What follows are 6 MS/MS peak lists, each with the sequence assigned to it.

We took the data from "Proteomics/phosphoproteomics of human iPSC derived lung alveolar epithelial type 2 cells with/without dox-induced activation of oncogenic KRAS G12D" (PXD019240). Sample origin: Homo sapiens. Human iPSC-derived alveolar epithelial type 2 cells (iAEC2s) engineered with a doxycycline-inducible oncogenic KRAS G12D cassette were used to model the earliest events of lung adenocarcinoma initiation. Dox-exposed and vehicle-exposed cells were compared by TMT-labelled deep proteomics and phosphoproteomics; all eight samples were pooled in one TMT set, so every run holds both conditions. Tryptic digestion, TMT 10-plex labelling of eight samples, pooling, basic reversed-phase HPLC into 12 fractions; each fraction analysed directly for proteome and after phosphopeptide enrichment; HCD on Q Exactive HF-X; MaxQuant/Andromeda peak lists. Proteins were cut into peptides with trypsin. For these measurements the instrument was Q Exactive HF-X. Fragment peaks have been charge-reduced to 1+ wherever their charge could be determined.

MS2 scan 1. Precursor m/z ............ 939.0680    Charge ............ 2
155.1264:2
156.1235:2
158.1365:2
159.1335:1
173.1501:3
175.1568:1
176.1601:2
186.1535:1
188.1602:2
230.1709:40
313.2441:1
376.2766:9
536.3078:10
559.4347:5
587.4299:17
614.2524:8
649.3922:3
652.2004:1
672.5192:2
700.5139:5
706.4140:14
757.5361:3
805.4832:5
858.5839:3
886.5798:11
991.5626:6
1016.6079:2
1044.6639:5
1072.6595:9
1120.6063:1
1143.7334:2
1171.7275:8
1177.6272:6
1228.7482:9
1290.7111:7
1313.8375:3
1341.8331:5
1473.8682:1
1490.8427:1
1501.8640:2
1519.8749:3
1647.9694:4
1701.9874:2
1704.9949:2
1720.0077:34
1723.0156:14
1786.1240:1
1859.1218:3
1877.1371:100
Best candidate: [TMT6plex]-K[TMT6plex]LGEWVGLC[Carbamidomethyl]K[TMT6plex] (99%)
Monoisotopic mass: 1876.1213 Da; Mass error: +0.1 ppm; Explained intensity: 76%; Bond coverage: 9 of 9; Taxon: Homo sapiens; Precursor neutral mass: 1876.121 Da
Fragment assignments:
155.1264:2 "unknown"
156.1235:2 "unknown"
158.1365:2 "unknown"
159.1335:1 "unknown"
173.1501:3 "unknown"
175.1568:1 "unknown"
176.1601:2 "unknown"
186.1535:1 "unknown"
188.1602:2 "unknown"
230.1709:40 "intact tag"
313.2441:1 "unknown"
376.2766:9 "y1"
536.3078:10 "y2"
559.4347:5 "a1"
587.4299:17 "b1"
614.2524:8 "unknown"
649.3922:3 "y3"
652.2004:1 "unknown"
672.5192:2 "a2"
700.5139:5 "b2"
706.4140:14 "y4"
757.5361:3 "b3"
805.4832:5 "y5"
858.5839:3 "a4"
886.5798:11 "b4"
991.5626:6 "y6"
1016.6079:2 "unknown"
1044.6639:5 "a5"
1072.6595:9 "b5"
1120.6063:1 "y7"
1143.7334:2 "a6"
1171.7275:8 "b6"
1177.6272:6 "y8"
1228.7482:9 "b7"
1290.7111:7 "y9"
1313.8375:3 "a8"
1341.8331:5 "b8"
1473.8682:1 "a9"
1490.8427:1 "unknown"
1501.8640:2 "b9"
1519.8749:3 "unknown"
1647.9694:4 "unknown"
1701.9874:2 "unknown"
1704.9949:2 "unknown"
1720.0077:34 "unknown"
1723.0156:14 "unknown"
1786.1240:1 "unknown"
1859.1218:3 "unknown"
1877.1371:100 "prec"

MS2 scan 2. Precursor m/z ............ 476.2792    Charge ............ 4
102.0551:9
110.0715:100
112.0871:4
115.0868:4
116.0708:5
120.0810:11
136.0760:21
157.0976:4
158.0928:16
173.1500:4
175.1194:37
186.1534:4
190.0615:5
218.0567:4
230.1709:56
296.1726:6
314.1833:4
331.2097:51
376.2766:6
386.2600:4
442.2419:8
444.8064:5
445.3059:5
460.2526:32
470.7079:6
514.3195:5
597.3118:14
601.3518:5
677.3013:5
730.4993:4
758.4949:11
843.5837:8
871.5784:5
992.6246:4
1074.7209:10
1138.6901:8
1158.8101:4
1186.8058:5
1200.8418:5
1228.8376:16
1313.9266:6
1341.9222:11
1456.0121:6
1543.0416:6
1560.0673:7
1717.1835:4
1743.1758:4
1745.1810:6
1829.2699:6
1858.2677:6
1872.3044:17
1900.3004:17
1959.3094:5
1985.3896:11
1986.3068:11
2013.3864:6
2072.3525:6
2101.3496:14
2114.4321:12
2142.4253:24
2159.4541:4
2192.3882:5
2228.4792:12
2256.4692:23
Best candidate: [TMT6plex]-IGNSYFK[TMT6plex]EEK[TMT6plex] (90%)
Monoisotopic mass: 1901.0867 Da; Mass error: +0.5 ppm; Explained intensity: 23%; Bond coverage: 5 of 9; Taxon: Homo sapiens; Precursor neutral mass: 1901.088 Da
Fragment assignments:
102.0551:9 "immonium E"
110.0715:100 "unknown"
112.0871:4 "unknown"
115.0868:4 "unknown"
116.0708:5 "unknown"
120.0810:11 "immonium F"
136.0760:21 "immonium Y"
157.0976:4 "unknown"
158.0928:16 "unknown"
173.1500:4 "unknown"
175.1194:37 "unknown"
186.1534:4 "unknown"
190.0615:5 "unknown"
218.0567:4 "unknown"
230.1709:56 "intact tag"
296.1726:6 "unknown"
314.1833:4 "unknown"
331.2097:51 "y4+++"
376.2766:6 "y1"
386.2600:4 "unknown"
442.2419:8 "unknown"
444.8064:5 "unknown"
445.3059:5 "unknown"
460.2526:32 "unknown"
470.7079:6 "unknown"
514.3195:5 "b3"
597.3118:14 "unknown"
601.3518:5 "b4"
677.3013:5 "unknown"
730.4993:4 "unknown"
758.4949:11 "unknown"
843.5837:8 "unknown"
871.5784:5 "unknown"
992.6246:4 "unknown"
1074.7209:10 "unknown"
1138.6901:8 "y5"
1158.8101:4 "unknown"
1186.8058:5 "unknown"
1200.8418:5 "unknown"
1228.8376:16 "unknown"
1313.9266:6 "unknown"
1341.9222:11 "unknown"
1456.0121:6 "unknown"
1543.0416:6 "unknown"
1560.0673:7 "unknown"
1717.1835:4 "unknown"
1743.1758:4 "unknown"
1745.1810:6 "unknown"
1829.2699:6 "unknown"
1858.2677:6 "unknown"
1872.3044:17 "unknown"
1900.3004:17 "unknown"
1959.3094:5 "unknown"
1985.3896:11 "unknown"
1986.3068:11 "unknown"
2013.3864:6 "unknown"
2072.3525:6 "unknown"
2101.3496:14 "unknown"
2114.4321:12 "unknown"
2142.4253:24 "unknown"
2159.4541:4 "unknown"
2192.3882:5 "unknown"
2228.4792:12 "unknown"
2256.4692:23 "unknown"

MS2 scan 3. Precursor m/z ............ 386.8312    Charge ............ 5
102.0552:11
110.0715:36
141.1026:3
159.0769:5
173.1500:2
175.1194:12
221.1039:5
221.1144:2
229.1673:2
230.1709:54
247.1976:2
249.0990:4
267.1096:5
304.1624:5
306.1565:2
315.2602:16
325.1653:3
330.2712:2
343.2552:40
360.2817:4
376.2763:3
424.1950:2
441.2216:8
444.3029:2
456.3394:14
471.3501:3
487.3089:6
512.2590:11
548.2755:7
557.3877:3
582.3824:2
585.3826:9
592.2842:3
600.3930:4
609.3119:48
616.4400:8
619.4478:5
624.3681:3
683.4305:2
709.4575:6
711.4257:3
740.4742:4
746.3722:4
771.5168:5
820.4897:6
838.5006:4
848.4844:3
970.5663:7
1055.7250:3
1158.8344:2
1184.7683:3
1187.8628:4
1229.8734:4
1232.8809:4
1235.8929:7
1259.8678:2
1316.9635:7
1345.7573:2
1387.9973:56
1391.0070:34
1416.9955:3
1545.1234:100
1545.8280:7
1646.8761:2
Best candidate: [TMT6plex]-LIELK[TMT6plex]EHPAHER (99%)
Monoisotopic mass: 1929.1202 Da; Mass error: -0.3 ppm; Explained intensity: 46%; Bond coverage: 10 of 11; Taxon: Homo sapiens; Precursor neutral mass: 1929.120 Da
Fragment assignments:
102.0552:11 "immonium E"
110.0715:36 "immonium H"
141.1026:3 "unknown"
159.0769:5 "unknown"
173.1500:2 "unknown"
175.1194:12 "y1"
221.1039:5 "unknown"
221.1144:2 "y3++"
229.1673:2 "unknown"
230.1709:54 "intact tag"
247.1976:2 "unknown"
249.0990:4 "unknown"
267.1096:5 "unknown"
304.1624:5 "y2"
306.1565:2 "internal HPA"
315.2602:16 "a1"
325.1653:3 "unknown"
330.2712:2 "unknown"
343.2552:40 "b1"
360.2817:4 "unknown"
376.2763:3 "unknown"
424.1950:2 "y3-NH3"
441.2216:8 "y3"
444.3029:2 "unknown"
456.3394:14 "b2"
471.3501:3 "unknown"
487.3089:6 "unknown"
512.2590:11 "y4"
548.2755:7 "unknown"
557.3877:3 "a3"
582.3824:2 "internal ELK[TMT6plex]-H2O"
585.3826:9 "b3"
592.2842:3 "y5-NH3"
600.3930:4 "internal ELK[TMT6plex]"
609.3119:48 "y5"
616.4400:8 "unknown"
619.4478:5 "unknown"
624.3681:3 "internal K[TMT6plex]EH"
683.4305:2 "unknown"
709.4575:6 "unknown"
711.4257:3 "unknown"
740.4742:4 "unknown"
746.3722:4 "y6"
771.5168:5 "unknown"
820.4897:6 "unknown"
838.5006:4 "unknown"
848.4844:3 "unknown"
970.5663:7 "unknown"
1055.7250:3 "b5"
1158.8344:2 "unknown"
1184.7683:3 "b6"
1187.8628:4 "unknown"
1229.8734:4 "unknown"
1232.8809:4 "unknown"
1235.8929:7 "unknown"
1259.8678:2 "unknown"
1316.9635:7 "unknown"
1345.7573:2 "y9"
1387.9973:56 "unknown"
1391.0070:34 "unknown"
1416.9955:3 "unknown"
1545.1234:100 "unknown"
1545.8280:7 "unknown"
1646.8761:2 "unknown"

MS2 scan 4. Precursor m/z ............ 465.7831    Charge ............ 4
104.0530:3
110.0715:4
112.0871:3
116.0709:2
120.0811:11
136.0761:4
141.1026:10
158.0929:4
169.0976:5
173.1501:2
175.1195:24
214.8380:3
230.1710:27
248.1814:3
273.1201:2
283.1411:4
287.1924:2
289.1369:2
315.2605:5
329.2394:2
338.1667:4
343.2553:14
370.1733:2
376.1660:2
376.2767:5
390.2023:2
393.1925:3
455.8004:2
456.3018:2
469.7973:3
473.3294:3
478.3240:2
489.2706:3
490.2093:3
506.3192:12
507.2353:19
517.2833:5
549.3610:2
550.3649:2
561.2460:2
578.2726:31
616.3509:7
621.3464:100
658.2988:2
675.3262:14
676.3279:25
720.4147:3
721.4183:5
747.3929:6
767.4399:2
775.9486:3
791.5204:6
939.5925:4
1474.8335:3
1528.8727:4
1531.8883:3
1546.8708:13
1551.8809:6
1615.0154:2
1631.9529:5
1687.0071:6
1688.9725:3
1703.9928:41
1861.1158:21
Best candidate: [TMT6plex]-GFK[TMT6plex]FFQK[TMT6plex]DR (90%)
Monoisotopic mass: 1859.1026 Da; Mass error: +0.4 ppm; Explained intensity: 16%; Bond coverage: 4 of 8; Taxon: Homo sapiens; Precursor neutral mass: 1859.103 Da
Fragment assignments:
104.0530:3 "unknown"
110.0715:4 "unknown"
112.0871:3 "immonium R-NH3"
116.0709:2 "unknown"
120.0811:11 "immonium F"
136.0761:4 "unknown"
141.1026:10 "unknown"
158.0929:4 "y1-NH3"
169.0976:5 "unknown"
173.1501:2 "unknown"
175.1195:24 "y1"
214.8380:3 "unknown"
230.1710:27 "intact tag"
248.1814:3 "unknown"
273.1201:2 "y2-NH3"
283.1411:4 "unknown"
287.1924:2 "b1"
289.1369:2 "unknown"
315.2605:5 "unknown"
329.2394:2 "unknown"
338.1667:4 "unknown"
343.2553:14 "unknown"
370.1733:2 "unknown"
376.1660:2 "unknown"
376.2767:5 "unknown"
390.2023:2 "unknown"
393.1925:3 "unknown"
455.8004:2 "unknown"
456.3018:2 "unknown"
469.7973:3 "b4++"
473.3294:3 "unknown"
478.3240:2 "unknown"
489.2706:3 "unknown"
490.2093:3 "unknown"
506.3192:12 "unknown"
507.2353:19 "unknown"
517.2833:5 "unknown"
549.3610:2 "unknown"
550.3649:2 "unknown"
561.2460:2 "unknown"
578.2726:31 "unknown"
616.3509:7 "unknown"
621.3464:100 "unknown"
658.2988:2 "unknown"
675.3262:14 "unknown"
676.3279:25 "unknown"
720.4147:3 "unknown"
721.4183:5 "unknown"
747.3929:6 "unknown"
767.4399:2 "unknown"
775.9486:3 "unknown"
791.5204:6 "b3"
939.5925:4 "unknown"
1474.8335:3 "unknown"
1528.8727:4 "unknown"
1531.8883:3 "unknown"
1546.8708:13 "unknown"
1551.8809:6 "unknown"
1615.0154:2 "unknown"
1631.9529:5 "unknown"
1687.0071:6 "unknown"
1688.9725:3 "unknown"
1703.9928:41 "unknown"
1861.1158:21 "unknown"

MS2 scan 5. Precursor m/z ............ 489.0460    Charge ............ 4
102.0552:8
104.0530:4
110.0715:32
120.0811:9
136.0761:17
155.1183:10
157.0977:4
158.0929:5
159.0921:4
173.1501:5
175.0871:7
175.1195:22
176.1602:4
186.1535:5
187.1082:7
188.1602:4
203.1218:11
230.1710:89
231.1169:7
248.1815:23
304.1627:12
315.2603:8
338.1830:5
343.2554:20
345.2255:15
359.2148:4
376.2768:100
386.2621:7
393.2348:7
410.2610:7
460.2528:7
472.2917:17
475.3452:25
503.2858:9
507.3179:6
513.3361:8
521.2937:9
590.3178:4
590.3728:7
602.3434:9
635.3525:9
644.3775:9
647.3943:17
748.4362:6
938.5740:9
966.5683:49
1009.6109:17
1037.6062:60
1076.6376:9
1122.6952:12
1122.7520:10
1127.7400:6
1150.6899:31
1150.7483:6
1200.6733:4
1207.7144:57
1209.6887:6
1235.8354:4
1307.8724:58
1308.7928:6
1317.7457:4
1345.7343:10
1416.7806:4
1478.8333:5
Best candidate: [TMT6plex]-YK[TMT6plex]SEALGVGDVK[TMT6plex] (99%)
Monoisotopic mass: 1952.1551 Da; Mass error: -0.1 ppm; Explained intensity: 55%; Bond coverage: 10 of 11; Taxon: Homo sapiens; Precursor neutral mass: 1952.155 Da
Fragment assignments:
102.0552:8 "immonium E"
104.0530:4 "unknown"
110.0715:32 "unknown"
120.0811:9 "unknown"
136.0761:17 "immonium Y"
155.1183:10 "unknown"
157.0977:4 "internal GV"
158.0929:5 "unknown"
159.0921:4 "unknown"
173.1501:5 "unknown"
175.0871:7 "unknown"
175.1195:22 "unknown"
176.1602:4 "unknown"
186.1535:5 "unknown"
187.1082:7 "unknown"
188.1602:4 "unknown"
203.1218:11 "unknown"
230.1710:89 "intact tag"
231.1169:7 "unknown"
248.1815:23 "unknown"
304.1627:12 "unknown"
315.2603:8 "unknown"
338.1830:5 "unknown"
343.2554:20 "unknown"
345.2255:15 "unknown"
359.2148:4 "unknown"
376.2768:100 "y1"
386.2621:7 "unknown"
393.2348:7 "b1"
410.2610:7 "b3-H2O++"
460.2528:7 "unknown"
472.2917:17 "unknown"
475.3452:25 "y2"
503.2858:9 "unknown"
507.3179:6 "unknown"
513.3361:8 "unknown"
521.2937:9 "unknown"
590.3178:4 "unknown"
590.3728:7 "y3"
602.3434:9 "y10++"
635.3525:9 "unknown"
644.3775:9 "unknown"
647.3943:17 "y4"
748.4362:6 "unknown"
938.5740:9 "a4"
966.5683:49 "b4"
1009.6109:17 "a5"
1037.6062:60 "b5"
1076.6376:9 "unknown"
1122.6952:12 "a6"
1122.7520:10 "unknown"
1127.7400:6 "unknown"
1150.6899:31 "b6"
1150.7483:6 "unknown"
1200.6733:4 "unknown"
1207.7144:57 "b7"
1209.6887:6 "unknown"
1235.8354:4 "unknown"
1307.8724:58 "unknown"
1308.7928:6 "unknown"
1317.7457:4 "unknown"
1345.7343:10 "unknown"
1416.7806:4 "unknown"
1478.8333:5 "b10"

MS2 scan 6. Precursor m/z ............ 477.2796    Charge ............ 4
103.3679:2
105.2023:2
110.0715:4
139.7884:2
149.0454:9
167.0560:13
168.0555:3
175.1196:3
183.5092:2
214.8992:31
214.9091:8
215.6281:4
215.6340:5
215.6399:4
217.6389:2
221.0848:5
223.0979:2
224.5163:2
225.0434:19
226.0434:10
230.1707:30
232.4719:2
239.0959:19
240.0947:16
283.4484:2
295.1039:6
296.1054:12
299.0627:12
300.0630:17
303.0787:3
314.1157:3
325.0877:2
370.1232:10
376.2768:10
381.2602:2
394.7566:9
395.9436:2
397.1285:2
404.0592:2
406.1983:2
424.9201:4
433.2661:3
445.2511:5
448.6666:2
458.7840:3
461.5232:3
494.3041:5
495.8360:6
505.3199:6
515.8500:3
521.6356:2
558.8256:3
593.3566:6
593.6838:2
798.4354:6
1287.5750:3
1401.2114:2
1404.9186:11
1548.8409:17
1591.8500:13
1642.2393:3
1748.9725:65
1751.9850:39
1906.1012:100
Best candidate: [TMT6plex]-NSK[TMT6plex]QAEREEK[TMT6plex] (90%)
Monoisotopic mass: 1905.0888 Da; Mass error: +0.2 ppm; Explained intensity: 28%; Bond coverage: 8 of 9; Taxon: Homo sapiens; Precursor neutral mass: 1905.089 Da
Fragment assignments:
103.3679:2 "unknown"
105.2023:2 "unknown"
110.0715:4 "unknown"
139.7884:2 "unknown"
149.0454:9 "unknown"
167.0560:13 "unknown"
168.0555:3 "unknown"
175.1196:3 "unknown"
183.5092:2 "unknown"
214.8992:31 "unknown"
214.9091:8 "unknown"
215.6281:4 "unknown"
215.6340:5 "unknown"
215.6399:4 "unknown"
217.6389:2 "unknown"
221.0848:5 "unknown"
223.0979:2 "unknown"
224.5163:2 "unknown"
225.0434:19 "unknown"
226.0434:10 "unknown"
230.1707:30 "intact tag"
232.4719:2 "unknown"
239.0959:19 "unknown"
240.0947:16 "unknown"
283.4484:2 "unknown"
295.1039:6 "unknown"
296.1054:12 "unknown"
299.0627:12 "unknown"
300.0630:17 "unknown"
303.0787:3 "unknown"
314.1157:3 "unknown"
325.0877:2 "unknown"
370.1232:10 "unknown"
376.2768:10 "y1"
381.2602:2 "unknown"
394.7566:9 "b3++"
395.9436:2 "unknown"
397.1285:2 "unknown"
404.0592:2 "unknown"
406.1983:2 "unknown"
424.9201:4 "b7+++"
433.2661:3 "unknown"
445.2511:5 "unknown"
448.6666:2 "unknown"
458.7840:3 "b4++"
461.5232:3 "unknown"
494.3041:5 "b5++"
495.8360:6 "unknown"
505.3199:6 "y2"
515.8500:3 "unknown"
521.6356:2 "y9+++"
558.8256:3 "b6++"
593.3566:6 "unknown"
593.6838:2 "unknown"
798.4354:6 "unknown"
1287.5750:3 "unknown"
1401.2114:2 "unknown"
1404.9186:11 "unknown"
1548.8409:17 "unknown"
1591.8500:13 "unknown"
1642.2393:3 "unknown"
1748.9725:65 "unknown"
1751.9850:39 "unknown"
1906.1012:100 "prec"